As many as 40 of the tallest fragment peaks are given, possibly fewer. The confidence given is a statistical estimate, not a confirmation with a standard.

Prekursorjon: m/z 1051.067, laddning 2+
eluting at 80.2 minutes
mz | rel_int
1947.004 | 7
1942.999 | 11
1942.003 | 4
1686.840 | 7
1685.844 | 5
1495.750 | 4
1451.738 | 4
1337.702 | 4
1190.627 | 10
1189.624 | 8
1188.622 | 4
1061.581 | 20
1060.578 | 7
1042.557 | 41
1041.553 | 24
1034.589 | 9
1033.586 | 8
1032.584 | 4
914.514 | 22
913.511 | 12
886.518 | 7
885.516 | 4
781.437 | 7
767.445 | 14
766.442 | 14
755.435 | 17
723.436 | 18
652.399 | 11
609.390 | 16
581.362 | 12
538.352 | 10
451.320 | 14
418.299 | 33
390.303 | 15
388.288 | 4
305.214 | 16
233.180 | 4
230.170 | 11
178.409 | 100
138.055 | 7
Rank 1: (+304.21)-IYANFFPYGDASK(+304.21)
Assignment confidence: 0.99
Close rivals: none
Modified residues: a TMTpro tag on the N-terminus and a TMTpro tag on K13
Monoisotopic mass: 2100.1177 Da
Bond coverage: 10 of 12
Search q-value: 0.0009
Matched peaks: 1042.557 -> precursor-NH3²⁺ | 418.299 -> b1 | 1041.553 -> y7 | 609.390 -> y3 | 305.214 -> intact tag | 390.303 -> a1 | 451.320 -> y1 | 766.442 -> b4 | 581.362 -> b2 | 913.511 -> b5 | 652.399 -> b3 | 538.352 -> y2 | 1060.578 -> b6 | 781.437 -> y5 | 885.516 -> a5 | 1188.622 -> y8 | 1032.584 -> a6

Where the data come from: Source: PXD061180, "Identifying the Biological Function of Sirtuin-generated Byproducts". The origin of the sample is Homo sapiens. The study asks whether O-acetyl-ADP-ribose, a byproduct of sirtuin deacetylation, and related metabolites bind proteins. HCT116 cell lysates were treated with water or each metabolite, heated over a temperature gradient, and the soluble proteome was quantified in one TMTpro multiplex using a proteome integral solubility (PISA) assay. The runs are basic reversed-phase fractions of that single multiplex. Recorded for this sample: strain: HCT116; material: cell lysate; extract: soluble fraction after 48-58 °C heat gradient; multiplexed treatments: water control, O-acetyl-ADP-ribose, ADP-ribose, nicotinamide, NAD, AMP (1 mM each). The digestion used trypsin. These are HCD spectra acquired on Orbitrap Fusion Lumos.